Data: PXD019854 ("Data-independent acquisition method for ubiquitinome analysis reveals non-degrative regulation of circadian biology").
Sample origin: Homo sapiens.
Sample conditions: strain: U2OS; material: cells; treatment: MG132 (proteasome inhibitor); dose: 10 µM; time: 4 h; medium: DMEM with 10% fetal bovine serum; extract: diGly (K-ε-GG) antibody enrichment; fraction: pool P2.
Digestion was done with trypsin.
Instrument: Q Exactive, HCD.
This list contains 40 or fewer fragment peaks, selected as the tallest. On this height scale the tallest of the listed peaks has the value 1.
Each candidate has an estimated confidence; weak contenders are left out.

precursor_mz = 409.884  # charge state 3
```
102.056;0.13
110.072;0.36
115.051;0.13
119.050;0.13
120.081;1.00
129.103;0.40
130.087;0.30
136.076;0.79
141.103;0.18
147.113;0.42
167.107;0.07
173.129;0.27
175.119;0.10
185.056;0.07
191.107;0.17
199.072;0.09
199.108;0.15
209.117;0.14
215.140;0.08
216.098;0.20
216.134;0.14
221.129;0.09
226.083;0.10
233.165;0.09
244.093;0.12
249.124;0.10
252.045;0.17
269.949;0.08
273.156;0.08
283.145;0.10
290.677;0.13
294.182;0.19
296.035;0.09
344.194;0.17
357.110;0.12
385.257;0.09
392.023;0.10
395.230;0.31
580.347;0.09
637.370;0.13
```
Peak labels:
y1	147.113
y2	294.182
y3	395.230
y4	637.370
b2	244.093
y1-H2O	129.103
y1-NH3	130.087
b2-H2O	226.083
a2	216.098
E immonium	102.056
F immonium	120.081
Likeliest peptide: NEFSLK[GG]TFK
Certainty: 0.99
PTMs: a diglycine remnant of ubiquitin on K6 | Molecular formula: C56H86N14O17 | Calculated monoisotopic mass: 1226.6295 Da | Bonds covered: 5 of 8 | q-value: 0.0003 | Source protein: Matrilin-2 (MATN2, O00339) | Residues: 107-115